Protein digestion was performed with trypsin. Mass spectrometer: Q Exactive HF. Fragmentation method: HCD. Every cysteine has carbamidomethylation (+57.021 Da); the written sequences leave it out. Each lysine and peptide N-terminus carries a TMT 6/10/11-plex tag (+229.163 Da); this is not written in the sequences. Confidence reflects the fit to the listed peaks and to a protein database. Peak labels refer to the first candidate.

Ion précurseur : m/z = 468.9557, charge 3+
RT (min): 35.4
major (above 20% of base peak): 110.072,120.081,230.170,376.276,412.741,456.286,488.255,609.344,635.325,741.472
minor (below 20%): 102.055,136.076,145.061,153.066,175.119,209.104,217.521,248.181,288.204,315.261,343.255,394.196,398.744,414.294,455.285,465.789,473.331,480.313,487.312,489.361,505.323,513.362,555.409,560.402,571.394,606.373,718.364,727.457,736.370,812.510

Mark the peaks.
- y1, 175.119
- y2, 288.204
- b2, 414.294
- b3, 513.362
- b5, 741.472
- b6, 812.510
- immonium H, 110.072
- intact tag, 230.170

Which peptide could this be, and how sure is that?
ALVLDAHPALR
Confidence: highly likely, 90%
Alternatives: IIVGDATEK isolated at M+1, less likely, 10%
The fragments do not clearly separate these candidates.

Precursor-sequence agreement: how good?
Taking 468.9557 as the calculated m/z, the error equals +0.1 ppm.